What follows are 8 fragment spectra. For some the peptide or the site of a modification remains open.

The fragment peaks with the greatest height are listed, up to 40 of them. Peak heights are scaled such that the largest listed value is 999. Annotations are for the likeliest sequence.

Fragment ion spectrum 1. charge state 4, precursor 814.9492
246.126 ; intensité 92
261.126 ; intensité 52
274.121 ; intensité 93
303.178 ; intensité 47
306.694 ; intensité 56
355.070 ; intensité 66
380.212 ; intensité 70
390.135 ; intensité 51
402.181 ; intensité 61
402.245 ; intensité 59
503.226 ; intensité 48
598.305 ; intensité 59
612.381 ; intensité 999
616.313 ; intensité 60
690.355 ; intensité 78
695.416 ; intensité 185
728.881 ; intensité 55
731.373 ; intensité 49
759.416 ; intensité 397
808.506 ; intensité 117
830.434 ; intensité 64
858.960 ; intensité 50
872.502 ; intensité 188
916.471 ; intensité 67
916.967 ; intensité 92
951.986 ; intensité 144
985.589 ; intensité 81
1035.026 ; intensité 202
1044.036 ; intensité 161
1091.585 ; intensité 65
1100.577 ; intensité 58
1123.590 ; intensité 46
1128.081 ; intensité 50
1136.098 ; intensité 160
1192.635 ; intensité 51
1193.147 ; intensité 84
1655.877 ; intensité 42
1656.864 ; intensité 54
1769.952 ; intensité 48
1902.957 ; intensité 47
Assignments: 303.178 -> y2 +QR, 402.245 -> y3 +V, 612.381 -> y5 +PI, 306.694 -> y5(2+), 759.416 -> y6 +M(+15.99), 380.212 -> y6(2+), 872.502 -> y7 +I, 985.589 -> y8 +L, 274.121 -> b2 +C(+57.02)L, 402.181 -> b3 +Q, 503.226 -> b4 +T, 616.313 -> b5 +L, 728.881 -> b12(2+), 858.960 -> b14(2+) +FI, 916.471 -> b15(2+) +D, 1902.957 -> b16 +A, 951.986 -> b16(2+), 1044.036 -> b18(2+) +PS, 1100.577 -> b19(2+) +L, 1136.098 -> b20(2+) +A, 1192.635 -> b21(2+) +L, 695.416 -> y6-CH4SO, 808.506 -> y7-CH4SO, 598.305 -> b5-H2O, 1035.026 -> b18-H2O(2+), 246.126 -> a2, 261.126 -> internal IM(+15.99), 916.967 -> b15(2+) isotope, 1193.147 -> b21(2+) isotope
Best match: C(+57.02)LQTLLDTKFVHFIDAPSLALIM(+15.99)PIVQR selected as M+1 (firm, 99%)

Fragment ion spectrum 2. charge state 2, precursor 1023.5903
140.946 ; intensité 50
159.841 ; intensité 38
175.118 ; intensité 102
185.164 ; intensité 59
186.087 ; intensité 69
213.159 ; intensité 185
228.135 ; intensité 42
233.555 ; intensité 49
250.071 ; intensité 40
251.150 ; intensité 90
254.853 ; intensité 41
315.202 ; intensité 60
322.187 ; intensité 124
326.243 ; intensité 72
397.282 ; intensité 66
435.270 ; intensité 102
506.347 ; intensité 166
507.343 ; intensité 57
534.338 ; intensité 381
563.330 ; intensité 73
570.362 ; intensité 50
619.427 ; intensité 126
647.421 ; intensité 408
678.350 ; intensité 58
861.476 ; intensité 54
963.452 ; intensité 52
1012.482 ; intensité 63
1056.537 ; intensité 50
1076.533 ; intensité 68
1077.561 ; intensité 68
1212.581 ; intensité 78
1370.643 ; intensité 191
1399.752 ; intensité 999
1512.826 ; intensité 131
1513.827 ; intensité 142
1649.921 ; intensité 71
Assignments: none
Best match: none found

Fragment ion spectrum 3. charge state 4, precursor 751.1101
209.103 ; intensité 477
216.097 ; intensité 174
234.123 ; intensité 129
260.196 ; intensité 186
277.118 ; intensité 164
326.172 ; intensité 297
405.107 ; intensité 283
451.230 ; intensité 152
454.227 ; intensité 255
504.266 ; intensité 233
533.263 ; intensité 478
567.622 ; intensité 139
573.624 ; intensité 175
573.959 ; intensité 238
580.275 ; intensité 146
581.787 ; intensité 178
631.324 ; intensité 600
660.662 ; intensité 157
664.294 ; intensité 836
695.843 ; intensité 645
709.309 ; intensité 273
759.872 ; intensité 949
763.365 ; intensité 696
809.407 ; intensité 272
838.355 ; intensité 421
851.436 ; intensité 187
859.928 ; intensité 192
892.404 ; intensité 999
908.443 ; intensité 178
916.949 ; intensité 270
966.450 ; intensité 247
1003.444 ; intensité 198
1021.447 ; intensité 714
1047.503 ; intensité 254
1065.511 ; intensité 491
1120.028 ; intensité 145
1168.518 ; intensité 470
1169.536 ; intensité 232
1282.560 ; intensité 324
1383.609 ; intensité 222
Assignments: 260.196 -> y2 +IK, 504.266 -> y4 +DE, 664.294 -> y5 +C(+57.02), 763.365 -> y6 +V, 892.404 -> y7 +E, 1021.447 -> y8 +E, 1168.518 -> y9 +F, 1282.560 -> y10 +N, 1383.609 -> y11 +T, 209.103 -> b2 +HA, 451.230 -> b4 +LE, 580.275 -> b5 +E, 709.309 -> b6 +E, 838.355 -> b7 +E, 966.450 -> b8 +K, 1065.511 -> b9 +V, 533.263 -> b9(2+), 581.787 -> b10(2+) +P, 631.324 -> b11(2+) +V, 695.843 -> b12(2+) +E, 759.872 -> b13(2+) +Q, 809.407 -> b14(2+) +V, 859.928 -> b15(2+) +T, 573.624 -> b15(3+), 916.949 -> b16(2+) +N, 660.662 -> b17(3+) +F, 1003.444 -> y8-H2O, 1047.503 -> b9-H2O, 908.443 -> b16-NH3(2+), 216.097 -> internal TN, 277.118 -> internal FE, 326.172 -> internal PVE, 405.107 -> internal C(+57.02)DE, 454.227 -> internal PVEQ, 573.959 -> b15(3+) isotope, 1169.536 -> y9 isotope
Best match: HALEEEEKVPVEQVTNFEEVC(+57.02)DEIK selected as M+1 (firm, 99%)

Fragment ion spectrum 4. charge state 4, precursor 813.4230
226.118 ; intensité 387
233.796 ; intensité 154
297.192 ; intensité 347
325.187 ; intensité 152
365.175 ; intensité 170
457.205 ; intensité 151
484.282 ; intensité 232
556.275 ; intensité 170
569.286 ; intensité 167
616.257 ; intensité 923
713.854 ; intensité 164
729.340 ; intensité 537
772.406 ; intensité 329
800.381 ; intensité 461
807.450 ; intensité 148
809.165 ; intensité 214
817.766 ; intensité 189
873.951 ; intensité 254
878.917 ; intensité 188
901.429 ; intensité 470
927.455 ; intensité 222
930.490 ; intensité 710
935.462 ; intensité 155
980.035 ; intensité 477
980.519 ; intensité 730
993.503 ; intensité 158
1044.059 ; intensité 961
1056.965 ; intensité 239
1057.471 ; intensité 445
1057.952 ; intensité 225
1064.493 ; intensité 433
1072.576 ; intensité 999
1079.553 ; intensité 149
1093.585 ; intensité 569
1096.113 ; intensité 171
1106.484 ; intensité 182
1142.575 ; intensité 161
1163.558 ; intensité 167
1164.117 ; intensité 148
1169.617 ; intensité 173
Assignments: none
Best match: unidentified

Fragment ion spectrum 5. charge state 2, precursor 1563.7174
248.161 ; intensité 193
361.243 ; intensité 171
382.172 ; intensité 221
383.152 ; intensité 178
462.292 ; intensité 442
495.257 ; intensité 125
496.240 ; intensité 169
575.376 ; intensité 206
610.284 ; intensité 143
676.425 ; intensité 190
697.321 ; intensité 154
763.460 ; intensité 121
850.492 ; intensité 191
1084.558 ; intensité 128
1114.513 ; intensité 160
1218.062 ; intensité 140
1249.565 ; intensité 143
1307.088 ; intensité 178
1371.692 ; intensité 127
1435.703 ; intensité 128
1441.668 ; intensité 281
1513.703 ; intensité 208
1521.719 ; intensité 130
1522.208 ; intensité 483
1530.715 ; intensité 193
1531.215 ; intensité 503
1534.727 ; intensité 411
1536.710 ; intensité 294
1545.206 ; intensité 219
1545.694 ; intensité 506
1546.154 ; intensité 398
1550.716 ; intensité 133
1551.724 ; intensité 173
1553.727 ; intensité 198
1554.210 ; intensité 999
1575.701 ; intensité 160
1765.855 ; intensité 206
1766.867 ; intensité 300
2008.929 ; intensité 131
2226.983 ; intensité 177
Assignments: none
Best match: unassigned

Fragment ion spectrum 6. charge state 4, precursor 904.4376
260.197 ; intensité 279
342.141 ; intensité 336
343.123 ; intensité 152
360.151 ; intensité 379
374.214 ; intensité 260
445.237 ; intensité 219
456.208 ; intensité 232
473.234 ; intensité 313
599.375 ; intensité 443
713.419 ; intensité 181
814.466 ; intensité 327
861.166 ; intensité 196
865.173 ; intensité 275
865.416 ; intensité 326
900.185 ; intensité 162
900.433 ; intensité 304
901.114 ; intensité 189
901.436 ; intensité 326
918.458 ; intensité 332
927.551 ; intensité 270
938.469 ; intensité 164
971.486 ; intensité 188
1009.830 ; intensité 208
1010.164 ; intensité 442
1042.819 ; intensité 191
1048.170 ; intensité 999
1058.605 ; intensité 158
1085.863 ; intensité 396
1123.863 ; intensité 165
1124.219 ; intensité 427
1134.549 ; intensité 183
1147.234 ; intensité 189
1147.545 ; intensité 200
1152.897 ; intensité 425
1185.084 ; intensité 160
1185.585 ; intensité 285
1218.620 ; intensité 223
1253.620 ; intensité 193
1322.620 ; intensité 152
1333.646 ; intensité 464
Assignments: 260.197 -> y2 +LK, 599.375 -> y5 +PEL, 713.419 -> y6 +N, 814.466 -> y7 +T, 927.551 -> y8 +L, 1218.620 -> y10 +C(+57.02)M, 1333.646 -> y11 +D, 918.458 -> y15(2+), 1134.549 -> y19(2+), 1185.084 -> y20(2+) +T, 1253.620 -> y21(2+) +H, 938.469 -> y24(3+) +LGH, 971.486 -> y25(3+) +V, 1009.830 -> y26(3+) +D, 1048.170 -> y27(3+) +D, 1085.863 -> y28(3+) +I, 1152.897 -> y30(3+) +SN, 360.151 -> b4, 473.234 -> b5 +I, 342.141 -> b4-H2O, 343.123 -> b4-NH3, 456.208 -> b5-NH3, 445.237 -> a5, 900.185 -> precursor-NH3(4+), 900.433 -> precursor-NH3(4+) isotope, 1010.164 -> y26(3+) isotope, 1185.585 -> y20(2+) isotope
Best match: SASNIDDVLGHHTGFLDTC(+57.02)LKDC(+57.02)MLTNPELLK (firm, 99%)

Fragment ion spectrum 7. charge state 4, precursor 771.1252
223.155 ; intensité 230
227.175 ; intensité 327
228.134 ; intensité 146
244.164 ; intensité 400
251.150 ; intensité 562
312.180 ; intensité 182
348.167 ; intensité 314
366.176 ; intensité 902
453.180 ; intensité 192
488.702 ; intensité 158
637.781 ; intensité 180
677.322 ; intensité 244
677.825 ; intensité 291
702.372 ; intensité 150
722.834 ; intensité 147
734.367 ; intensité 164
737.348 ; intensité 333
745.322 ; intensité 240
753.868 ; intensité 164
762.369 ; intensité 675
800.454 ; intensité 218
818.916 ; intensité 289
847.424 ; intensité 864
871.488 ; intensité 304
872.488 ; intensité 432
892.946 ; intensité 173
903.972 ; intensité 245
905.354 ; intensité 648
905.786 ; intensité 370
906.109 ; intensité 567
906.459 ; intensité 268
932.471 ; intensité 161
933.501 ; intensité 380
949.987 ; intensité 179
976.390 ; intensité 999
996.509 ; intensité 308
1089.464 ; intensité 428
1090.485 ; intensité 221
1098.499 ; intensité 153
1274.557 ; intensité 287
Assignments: 312.180 -> y2 +HR, 745.322 -> y5 +C(+57.02)C(+57.02)L, 905.354 -> y6 +C(+57.02), 453.180 -> y6(2+), 976.390 -> y7 +A, 488.702 -> y7(2+), 1089.464 -> y8 +L, 1274.557 -> y10 +GQ, 637.781 -> y10(2+), 722.834 -> y12(2+) +GL, 905.786 -> y24(3+), 251.150 -> b2 +HL, 366.176 -> b3 +D, 677.322 -> b12(2+), 762.369 -> b14(2+) +LG, 818.916 -> b15(2+) +L, 847.424 -> b16(2+) +G, 903.972 -> b17(2+) +L, 932.471 -> b18(2+) +G, 996.509 -> b19(2+) +Q, 702.372 -> b20(3+) +L, 348.167 -> b3-H2O, 753.868 -> b14-NH3(2+), 223.155 -> a2, 228.134 -> internal GLG, 677.825 -> b12(2+) isotope, 906.109 -> y24(3+) isotope, 1090.485 -> y8 isotope
Best match: HLDPRPGPC(+57.02)PPELGLGLGQLAC(+57.02)C(+57.02)C(+57.02)LHR selected as M+1 (firm, 98%)

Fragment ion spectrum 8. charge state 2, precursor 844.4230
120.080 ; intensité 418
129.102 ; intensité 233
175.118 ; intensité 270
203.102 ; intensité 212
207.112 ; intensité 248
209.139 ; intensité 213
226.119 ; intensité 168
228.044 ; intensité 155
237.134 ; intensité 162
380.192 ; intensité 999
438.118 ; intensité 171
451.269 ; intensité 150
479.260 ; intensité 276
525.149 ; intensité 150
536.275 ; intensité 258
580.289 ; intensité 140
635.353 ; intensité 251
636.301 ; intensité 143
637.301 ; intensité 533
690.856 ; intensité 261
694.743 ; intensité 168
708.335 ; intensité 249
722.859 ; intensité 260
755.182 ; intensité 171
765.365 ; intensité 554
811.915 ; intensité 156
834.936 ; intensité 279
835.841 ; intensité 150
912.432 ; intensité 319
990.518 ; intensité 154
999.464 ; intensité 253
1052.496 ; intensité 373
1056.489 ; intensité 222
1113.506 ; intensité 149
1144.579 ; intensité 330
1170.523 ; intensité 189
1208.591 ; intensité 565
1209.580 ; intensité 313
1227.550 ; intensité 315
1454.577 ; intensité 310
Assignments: none
Best match: unknown

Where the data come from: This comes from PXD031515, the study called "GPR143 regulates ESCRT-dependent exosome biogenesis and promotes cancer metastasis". Source organism: Homo sapiens. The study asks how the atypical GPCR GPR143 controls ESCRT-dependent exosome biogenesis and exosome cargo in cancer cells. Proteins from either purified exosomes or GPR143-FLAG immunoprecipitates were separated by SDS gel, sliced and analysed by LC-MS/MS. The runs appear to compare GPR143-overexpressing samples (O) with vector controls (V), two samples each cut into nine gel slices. Spectra from Q Exactive.